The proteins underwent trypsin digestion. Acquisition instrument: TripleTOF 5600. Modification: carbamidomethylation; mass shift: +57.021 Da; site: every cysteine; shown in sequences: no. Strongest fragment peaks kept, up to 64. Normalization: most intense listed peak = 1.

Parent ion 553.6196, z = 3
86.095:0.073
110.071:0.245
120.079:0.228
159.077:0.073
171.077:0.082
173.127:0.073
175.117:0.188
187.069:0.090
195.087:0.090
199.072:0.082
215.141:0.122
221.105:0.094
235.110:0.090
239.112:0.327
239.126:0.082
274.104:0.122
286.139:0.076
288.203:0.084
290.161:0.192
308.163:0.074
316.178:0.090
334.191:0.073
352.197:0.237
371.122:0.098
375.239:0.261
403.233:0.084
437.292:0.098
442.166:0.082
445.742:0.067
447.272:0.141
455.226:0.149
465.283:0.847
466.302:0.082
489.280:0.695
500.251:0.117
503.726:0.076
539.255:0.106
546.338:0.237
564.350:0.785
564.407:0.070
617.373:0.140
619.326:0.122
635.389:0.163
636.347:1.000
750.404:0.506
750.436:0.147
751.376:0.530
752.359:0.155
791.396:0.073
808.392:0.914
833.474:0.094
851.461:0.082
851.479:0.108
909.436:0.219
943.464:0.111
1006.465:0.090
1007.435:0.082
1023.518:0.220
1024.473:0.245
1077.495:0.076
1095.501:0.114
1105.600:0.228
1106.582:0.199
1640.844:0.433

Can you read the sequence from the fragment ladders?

The 3+ precursor ion, m/z 553.6196, has neutral mass 1657.837 Da.

y ladder from the C-terminus, baseline water + proton = 19.018:
y1 175.117: +156.099 = R
y2 288.203: +113.086 = L/I
y3 375.239: +87.036 = S
y4 489.280: +114.041 = N
y5 636.347: +147.067 = F
y6 751.376: +115.029 = D
y7 808.392: +57.016 = G
y8 909.436: +101.044 = T
y9 1024.473: +115.037 = D
y10 1095.501: +71.028 = A
From the end of the y ladder to the whole peptide (MH+): 563.34 = an unassigned stretch

b ladder, starting at 1.007 for a proton, read from the N-terminus:
b2 239.112: +238.105 = possibly H + T
b3 352.197: +113.085 = L/I
b4 465.283: +113.086 = L/I
b5 564.350: +99.067 = V
b6 635.389: +71.039 = A
b7 750.404: +115.015 = D
b8 851.461: +101.057 = T
b10 1023.518: +172.057 = possibly D + G

These steps get as far as [238.105 Da]LLVADTGDFNSLR, leaving the gaps open. Each L may be isoleucine.

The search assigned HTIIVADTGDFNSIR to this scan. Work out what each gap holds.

238.105 Da is HT, whose residues add up to 238.107.
Peptide mass: 1657.842 Da (calculated).

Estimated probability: 0.99
Peak labels: 636.347 y5; 808.392 y7; 465.283 b4; 564.350 b5; 489.280 y4; 751.376 y6; 750.404 b7; 239.112 b2; 375.239 y3; 110.071 immonium H; 1024.473 y9; 352.197 b3; 546.338 b5-18; 120.079 immonium F; 1023.518 b10; 909.436 y8; 175.117 y1; 635.389 b6; 455.226 y8^2+; 447.272 b4-18; 617.373 b6-18; 215.141 int(TI); 274.104 int(DTG); 619.326 y5-17; 1095.501 y10; 539.255 y10-18^2+; 221.105 b2-18; 187.069 int(AD); 1006.465 y9-18; 288.203 y2; 851.461 b8; 1007.435 y9-17; 286.139 int(VAD); 503.726 y9-18^2+; 1077.495 y10-18; 86.095 immonium L/I; 159.077 int(TG); 334.191 b3-18; 445.742 b9-18^2+